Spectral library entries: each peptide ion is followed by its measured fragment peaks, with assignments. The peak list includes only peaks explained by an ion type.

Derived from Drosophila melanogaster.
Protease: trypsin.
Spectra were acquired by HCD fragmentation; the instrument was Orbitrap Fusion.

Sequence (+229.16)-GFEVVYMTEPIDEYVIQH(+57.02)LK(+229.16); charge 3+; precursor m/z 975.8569
BEGIN PEAKS
{110.071, 10} Imm-H
{120.081, 18} Imm-F
{136.076, 66} Imm-Y
{183.149, 32} internal PI-CO
{211.144, 22} internal PI
{230.170, 46} tag ion
{245.077, 11} internal DE
{308.172, 12} internal H(+57.02)L
{326.171, 52} internal PID
{342.225, 12} y3++
{376.275, 56} y1
{455.212, 17} internal EPID
{462.796, 9} y5++
{489.360, 40} y2
{563.304, 50} b3
{662.371, 77} b4
{683.440, 41} y3
{717.346, 11} internal PIDEYV
{733.445, 16} a5
{761.439, 100} b5
{794.474, 20} y4-NH3
{811.497, 16} y4
{924.502, 57} b6
{924.579, 20} y5
{1055.543, 14} b7
{1056.542, 16} b7 isotope
{1285.632, 31} b9
END PEAKS
Probability correct: 0.90

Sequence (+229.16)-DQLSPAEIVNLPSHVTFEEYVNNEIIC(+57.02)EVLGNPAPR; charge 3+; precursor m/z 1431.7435
BEGIN PEAKS
{110.071, 63} Imm-H
{136.076, 18} Imm-Y
{169.097, 16} internal PA
{175.119, 7} y1
{214.119, 8} internal VN
{230.170, 24} tag ion
{255.145, 14} y2-NH3
{298.140, 21} internal PAE
{304.140, 8} internal PSH-H2O
{322.151, 19} internal PSH
{327.203, 7} internal IVN
{345.197, 27} b1
{411.224, 10} internal PAEI
{421.218, 11} internal PSHV
{440.262, 19} y4
{445.261, 12} a2
{473.256, 26} b2
{510.292, 8} internal PAEIV
{554.305, 14} y5
{558.346, 13} a3
{586.340, 45} b3
{611.325, 16} y6
{655.360, 7} b4-H2O
{673.371, 88} b4
{724.409, 16} y7
{813.465, 7} a6
{823.481, 14} y8
{841.463, 15} b6
{856.960, 6} b14-H2O++
{857.460, 8} b14-NH3++
{865.966, 13} b14++
{915.496, 8} b15++
{916.002, 13} b15++ isotope
{942.510, 10} a7
{952.518, 12} y9
{957.019, 7} b16-H2O++
{957.521, 9} b16-H2O++ isotope
{966.021, 8} b16++
{966.524, 12} b16++ isotope
{970.502, 100} b7
{1055.596, 8} a8
{1083.587, 41} b8
{1112.549, 20} y10
{1182.654, 25} b9
{1225.635, 24} y11
{1296.697, 36} b10
{1338.722, 17} y12
{1409.782, 35} b11
{1575.864, 7} b13-H2O
{1581.795, 9} y14
{1695.849, 13} y15
{1696.839, 17} y15 isotope
{1794.908, 7} y16
{1795.913, 11} y16 isotope
END PEAKS
Probability correct: 0.90

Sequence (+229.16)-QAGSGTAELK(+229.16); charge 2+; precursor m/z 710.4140
BEGIN PEAKS
{230.170, 100} tag ion
{330.233, 28} a1
{358.228, 58} b1
{376.275, 42} y1
{401.271, 8} a2
{429.266, 22} b2
{486.288, 14} b3
{489.360, 37} y2
{545.325, 7} a4
{555.306, 2} b4-H2O
{573.319, 14} b4
{600.392, 3} y3-H2O
{618.402, 14} y3
{630.341, 9} b5
{689.439, 17} y4
{701.409, 11} precursor-H2O++
{701.901, 13} precursor-NH3++
{703.393, 7} a6
{713.378, 2} b6-H2O
{731.388, 20} b6
{774.430, 5} a7
{784.415, 3} b7-H2O
{790.487, 8} y5
{802.426, 16} b7
{847.508, 14} y6
{903.473, 10} a8
{914.435, 1} b8-NH3
{931.468, 41} b8
{934.541, 12} y7
{973.551, 3} y8-H2O
{991.562, 28} y8
{1016.556, 5} a9
{1026.540, 1} b9-H2O
{1027.524, 2} b9-NH3
{1044.550, 17} b9
{1062.601, 37} y9
END PEAKS
Probability correct: 0.99

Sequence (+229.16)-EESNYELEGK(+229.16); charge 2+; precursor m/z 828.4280
BEGIN PEAKS
{136.075, 9} Imm-Y
{230.170, 100} tag ion
{331.218, 10} a1
{359.213, 18} b1
{376.276, 14} y1
{433.297, 34} y2
{460.259, 13} a2
{488.255, 20} b2
{562.339, 16} y3
{575.287, 6} b3
{661.335, 9} a4
{675.424, 16} y4
{689.329, 28} b4
{804.465, 11} y5
{819.428, 12} precursor-H2O++
{824.397, 9} a5
{852.394, 17} b5
{953.442, 10} a6
{967.526, 7} y6
{981.435, 30} b6
{1066.517, 5} a7
{1094.516, 13} b7
{1168.603, 12} y8
{1223.557, 22} b8
{1280.578, 6} b9
END PEAKS
Probability correct: 0.99